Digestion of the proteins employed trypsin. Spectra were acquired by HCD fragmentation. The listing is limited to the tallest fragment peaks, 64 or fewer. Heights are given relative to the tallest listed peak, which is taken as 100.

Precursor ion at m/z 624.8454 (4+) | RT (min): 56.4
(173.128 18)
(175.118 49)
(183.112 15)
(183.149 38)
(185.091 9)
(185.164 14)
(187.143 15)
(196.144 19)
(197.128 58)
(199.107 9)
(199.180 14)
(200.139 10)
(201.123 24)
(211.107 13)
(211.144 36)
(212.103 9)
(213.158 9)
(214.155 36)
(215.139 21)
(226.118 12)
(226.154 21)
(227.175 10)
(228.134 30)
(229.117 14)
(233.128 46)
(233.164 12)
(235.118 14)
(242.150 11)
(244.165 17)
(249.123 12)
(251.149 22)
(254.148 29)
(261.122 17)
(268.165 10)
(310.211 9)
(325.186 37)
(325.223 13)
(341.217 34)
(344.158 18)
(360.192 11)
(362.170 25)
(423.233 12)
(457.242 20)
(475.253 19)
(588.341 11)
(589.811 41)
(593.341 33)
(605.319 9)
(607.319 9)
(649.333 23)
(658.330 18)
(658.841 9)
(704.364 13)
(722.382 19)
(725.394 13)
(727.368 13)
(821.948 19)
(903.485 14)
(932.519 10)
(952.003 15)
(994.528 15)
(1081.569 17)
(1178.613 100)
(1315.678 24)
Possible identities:
1) VGPVQLPYTLLHPSSK[Carbamidomethyl]EGLTFR (favoured, 75%)
Measured neutral mass: 2495.352 Da
Labelled peaks:
(173.128 18) (none)
(175.118 49) (y1)
(183.112 15) (none)
(183.149 38) (none)
(185.091 9) (none)
(185.164 14) (none)
(187.143 15) (none)
(196.144 19) (none)
(197.128 58) (none)
(199.107 9) (none)
(199.180 14) (none)
(200.139 10) (none)
(201.123 24) (none)
(211.107 13) (none)
(211.144 36) (none)
(212.103 9) (none)
(213.158 9) (none)
(214.155 36) (none)
(215.139 21) (none)
(226.118 12) (none)
(226.154 21) (a3)
(227.175 10) (none)
(228.134 30) (none)
(229.117 14) (none)
(233.128 46) (none)
(233.164 12) (none)
(235.118 14) (none)
(242.150 11) (none)
(244.165 17) (none)
(249.123 12) (none)
(251.149 22) (none)
(254.148 29) (b3)
(261.122 17) (none)
(268.165 10) (none)
(310.211 9) (none)
(325.186 37) (int. PVQ)
(325.223 13) (none)
(341.217 34) (int. VQL)
(344.158 18) (int. PYT-18)
(360.192 11) (none)
(362.170 25) (int. PYT)
(423.233 12) (y3)
(457.242 20) (int. PSSK[Carbamidomethyl])
(475.253 19) (int. LPYT)
(588.341 11) (int. PYTLL)
(589.811 41) (y10^2+)
(593.341 33) (y5)
(605.319 9) (none)
(607.319 9) (none)
(649.333 23) (y11-18^2+)
(658.330 18) (y11^2+)
(658.841 9) (none)
(704.364 13) (y6-18)
(722.382 19) (y6)
(725.394 13) (int. PYTLLH)
(727.368 13) (none)
(821.948 19) (y14^2+)
(903.485 14) (y15^2+)
(932.519 10) (none)
(952.003 15) (y16^2+)
(994.528 15) (y8)
(1081.569 17) (y9)
(1178.613 100) (y10)
(1315.678 24) (y11)